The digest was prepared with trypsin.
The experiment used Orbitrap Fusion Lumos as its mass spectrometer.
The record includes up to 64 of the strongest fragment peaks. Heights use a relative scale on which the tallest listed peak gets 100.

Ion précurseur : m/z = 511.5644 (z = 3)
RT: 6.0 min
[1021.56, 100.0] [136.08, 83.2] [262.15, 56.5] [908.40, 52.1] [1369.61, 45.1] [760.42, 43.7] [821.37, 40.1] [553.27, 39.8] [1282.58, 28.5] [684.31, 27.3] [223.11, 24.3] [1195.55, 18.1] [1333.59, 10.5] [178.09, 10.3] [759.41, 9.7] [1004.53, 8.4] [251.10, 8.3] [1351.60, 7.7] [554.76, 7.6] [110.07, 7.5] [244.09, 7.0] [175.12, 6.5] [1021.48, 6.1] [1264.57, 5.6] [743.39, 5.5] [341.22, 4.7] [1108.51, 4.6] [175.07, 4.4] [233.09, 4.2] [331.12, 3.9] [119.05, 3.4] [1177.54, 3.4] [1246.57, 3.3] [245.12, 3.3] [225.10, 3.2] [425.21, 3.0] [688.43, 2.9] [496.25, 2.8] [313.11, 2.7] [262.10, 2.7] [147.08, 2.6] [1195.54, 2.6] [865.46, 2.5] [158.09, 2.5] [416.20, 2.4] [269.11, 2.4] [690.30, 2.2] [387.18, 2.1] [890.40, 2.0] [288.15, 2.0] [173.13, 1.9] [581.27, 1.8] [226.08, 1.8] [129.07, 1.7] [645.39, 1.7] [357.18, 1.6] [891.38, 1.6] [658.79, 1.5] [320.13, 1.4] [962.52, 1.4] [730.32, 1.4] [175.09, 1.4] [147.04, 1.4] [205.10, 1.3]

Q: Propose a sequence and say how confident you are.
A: YSSSSLSHMGAYSR
Match confidence: 99%

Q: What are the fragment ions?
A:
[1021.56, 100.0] [unknown] [136.08, 83.2] [imm. Y] [262.15, 56.5] [y2] [908.40, 52.1] [y8] [1369.61, 45.1] [y13] [760.42, 43.7] [unknown] [821.37, 40.1] [y7] [553.27, 39.8] [y5] [1282.58, 28.5] [y12] [684.31, 27.3] [y6] [223.11, 24.3] [a2] [1195.55, 18.1] [y11] [1333.59, 10.5] [unknown] [178.09, 10.3] [unknown] [759.41, 9.7] [unknown] [1004.53, 8.4] [unknown] [251.10, 8.3] [b2] [1351.60, 7.7] [y13-H2O] [554.76, 7.6] [y10^2+] [110.07, 7.5] [imm. H] [244.09, 7.0] [int SSS-H2O] [175.12, 6.5] [y1] [1021.48, 6.1] [y9] [1264.57, 5.6] [y12-H2O] [743.39, 5.5] [unknown] [341.22, 4.7] [unknown] [1108.51, 4.6] [y10] [175.07, 4.4] [int SS] [233.09, 4.2] [b2-H2O] [331.12, 3.9] [unknown] [119.05, 3.4] [unknown] [1177.54, 3.4] [y11-H2O] [1246.57, 3.3] [unknown] [245.12, 3.3] [y2-NH3] [225.10, 3.2] [int SH] [425.21, 3.0] [y3] [688.43, 2.9] [unknown] [496.25, 2.8] [y4] [313.11, 2.7] [unknown] [262.10, 2.7] [int SSS] [147.08, 2.6] [int SS-CO] [1195.54, 2.6] [unknown] [865.46, 2.5] [unknown] [158.09, 2.5] [y1-NH3] [416.20, 2.4] [unknown] [269.11, 2.4] [int HM] [690.30, 2.2] [unknown] [387.18, 2.1] [unknown] [890.40, 2.0] [y8-H2O] [288.15, 2.0] [int SSL] [173.13, 1.9] [unknown] [581.27, 1.8] [unknown] [226.08, 1.8] [unknown] [129.07, 1.7] [int GA] [645.39, 1.7] [unknown] [357.18, 1.6] [unknown] [891.38, 1.6] [y8-NH3] [658.79, 1.5] [unknown] [320.13, 1.4] [b3-H2O] [962.52, 1.4] [unknown] [730.32, 1.4] [unknown] [175.09, 1.4] [unknown] [147.04, 1.4] [unknown] [205.10, 1.3] [unknown]